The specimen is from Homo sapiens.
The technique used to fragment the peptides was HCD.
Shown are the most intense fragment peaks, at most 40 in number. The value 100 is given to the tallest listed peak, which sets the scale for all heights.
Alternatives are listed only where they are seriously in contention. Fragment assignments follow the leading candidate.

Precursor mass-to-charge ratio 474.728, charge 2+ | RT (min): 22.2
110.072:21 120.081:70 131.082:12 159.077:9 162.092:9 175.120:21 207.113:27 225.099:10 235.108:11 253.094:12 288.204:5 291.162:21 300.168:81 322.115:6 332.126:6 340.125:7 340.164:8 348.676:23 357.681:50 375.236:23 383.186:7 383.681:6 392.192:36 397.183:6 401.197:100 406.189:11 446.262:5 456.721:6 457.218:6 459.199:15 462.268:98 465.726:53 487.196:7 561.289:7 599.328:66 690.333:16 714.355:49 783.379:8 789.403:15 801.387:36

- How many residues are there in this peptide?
  Length: 8 residues.

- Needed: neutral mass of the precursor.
  The value is 947.441 Da, the product of (m/z − 1.00728) and 2.

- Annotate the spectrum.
    175.120 y1 +R
  288.204 y2 +L
  375.236 y3 +S
  462.268 y4 +S
  599.328 y5 +H
  300.168 y5^2
  714.355 y6 +D
  357.681 y6^2
  801.387 y7 +S
  401.197 y7^2
  235.108 b2 +FS
  487.196 b4 +DH
  291.162 y5-H2O^2
  348.676 y6-H2O^2
  783.379 y7-H2O
  392.192 y7-H2O^2
  332.126 b3-H2O
  207.113 a2
  459.199 a4
  465.726 prec-H2O^2
  225.099 internal-HS
  253.094 internal-DH
  322.115 internal-SDH-H2O
  340.125 internal-SDH
  110.072 H immonium
  120.081 F immonium

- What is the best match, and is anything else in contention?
  FSDHSSLR - very high, 99%

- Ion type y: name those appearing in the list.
  y1, y2, y3, y4, y5, y6 and y7.

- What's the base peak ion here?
  m/z 401.197 is identified as y7^2, representing the last 7 residues (SDHSSLR), charge 2+.